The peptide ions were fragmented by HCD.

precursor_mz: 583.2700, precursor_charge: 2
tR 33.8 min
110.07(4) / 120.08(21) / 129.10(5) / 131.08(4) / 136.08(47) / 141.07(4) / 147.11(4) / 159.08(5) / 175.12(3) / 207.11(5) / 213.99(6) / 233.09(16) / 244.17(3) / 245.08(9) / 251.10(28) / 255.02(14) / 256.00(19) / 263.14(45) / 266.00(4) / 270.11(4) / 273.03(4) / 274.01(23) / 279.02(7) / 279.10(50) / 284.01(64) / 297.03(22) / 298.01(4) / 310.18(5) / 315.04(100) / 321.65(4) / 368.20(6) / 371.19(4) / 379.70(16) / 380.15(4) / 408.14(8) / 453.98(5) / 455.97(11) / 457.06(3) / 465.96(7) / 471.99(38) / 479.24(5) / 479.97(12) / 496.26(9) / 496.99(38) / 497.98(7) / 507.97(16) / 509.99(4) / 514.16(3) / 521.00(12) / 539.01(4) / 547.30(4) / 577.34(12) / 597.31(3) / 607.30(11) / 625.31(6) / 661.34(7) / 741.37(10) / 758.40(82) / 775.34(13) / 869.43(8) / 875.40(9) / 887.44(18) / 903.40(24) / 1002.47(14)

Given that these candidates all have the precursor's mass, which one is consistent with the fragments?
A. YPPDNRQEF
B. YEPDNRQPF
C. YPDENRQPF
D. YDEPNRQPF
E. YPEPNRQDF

D = YDEPNRQPF. Ion matches (b and y): 1 for A, 6 for B, 6 for C, 11 for D and 1 for E.

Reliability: 99%
Assignments: {"y2": 263.14, "y4": 547.30, "y5": 661.34, "y6": 758.40, "y6++": 379.70, "y7": 887.44, "y8": 1002.47, "b2": 279.10, "b3": 408.14, "b6": 775.34, "b7": 903.40, "y6-NH3": 741.37, "y6-NH3++": 371.19, "y7-H2O": 869.43, "a2": 251.10, "a3": 380.15, "a7": 875.40, "int. DE": 245.08, "int. PNR": 368.20, "int. PNRQ": 496.26, "F immonium": 120.08, "Y immonium": 136.08}